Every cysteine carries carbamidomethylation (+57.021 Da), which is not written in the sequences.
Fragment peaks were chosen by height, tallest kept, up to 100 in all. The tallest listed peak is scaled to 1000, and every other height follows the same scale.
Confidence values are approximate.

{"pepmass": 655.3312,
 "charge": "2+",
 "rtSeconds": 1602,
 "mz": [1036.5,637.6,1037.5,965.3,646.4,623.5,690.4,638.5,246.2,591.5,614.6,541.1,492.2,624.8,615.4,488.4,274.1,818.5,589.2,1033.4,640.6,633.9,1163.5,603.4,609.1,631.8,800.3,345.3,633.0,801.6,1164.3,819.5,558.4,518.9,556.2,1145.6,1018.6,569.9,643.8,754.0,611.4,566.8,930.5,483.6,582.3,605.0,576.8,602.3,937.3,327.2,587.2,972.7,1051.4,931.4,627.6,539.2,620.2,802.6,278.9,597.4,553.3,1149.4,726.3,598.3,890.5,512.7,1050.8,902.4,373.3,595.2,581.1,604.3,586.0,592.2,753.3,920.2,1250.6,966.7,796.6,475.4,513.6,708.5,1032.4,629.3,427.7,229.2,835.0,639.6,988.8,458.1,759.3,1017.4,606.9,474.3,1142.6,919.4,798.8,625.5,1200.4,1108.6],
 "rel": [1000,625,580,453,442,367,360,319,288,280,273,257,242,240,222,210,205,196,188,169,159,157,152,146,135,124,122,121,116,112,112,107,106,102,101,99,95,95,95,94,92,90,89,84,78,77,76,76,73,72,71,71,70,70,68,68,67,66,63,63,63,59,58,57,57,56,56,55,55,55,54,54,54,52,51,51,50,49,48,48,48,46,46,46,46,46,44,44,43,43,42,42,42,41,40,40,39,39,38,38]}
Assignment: CIAM[Oxidation]QTTDLLK
Assignment confidence: 0.99
Mods: oxidation on M4
Chemical formula: C54H96N14O19S2
Bonds covered: 8 of 10
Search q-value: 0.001
Neutral mass: 1308.648 Da
Assigned peaks:
246.2 → a(2)
274.1 → b(2)
327.2 → b(3)-H2O
373.3 → y(3)
488.4 → y(4)
492.2 → b(4)
518.9 → y(9)++
589.2 → y(5)
592.2 → a(5)
620.2 → b(5)
646.4 → p-H2O++
690.4 → y(6)
818.5 → y(7)
819.5 → y(7) iso1
919.4 → b(8)-H2O
937.3 → b(8)
965.3 → y(8)
1032.4 → b(9)-H2O
1033.4 → b(9)-NH3
1036.5 → y(9)
1037.5 → y(9) iso1
1145.6 → b(10)-H2O
1163.5 → b(10)

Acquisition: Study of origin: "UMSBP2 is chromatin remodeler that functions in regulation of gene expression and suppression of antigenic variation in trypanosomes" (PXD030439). The sample was sourced from Trypanosoma brucei. Sample conditions: material: cell lysate; treatment: affinity pull-down with TbUMSBP2 bait; extract: high-salt eluate, SDS-PAGE gel band, tryptic digest. The proteins were cleaved with trypsin. Instrument: LTQ Orbitrap; fragmentation: CID. Fragments were measured at unit resolution, so match them within 0.5 m/z.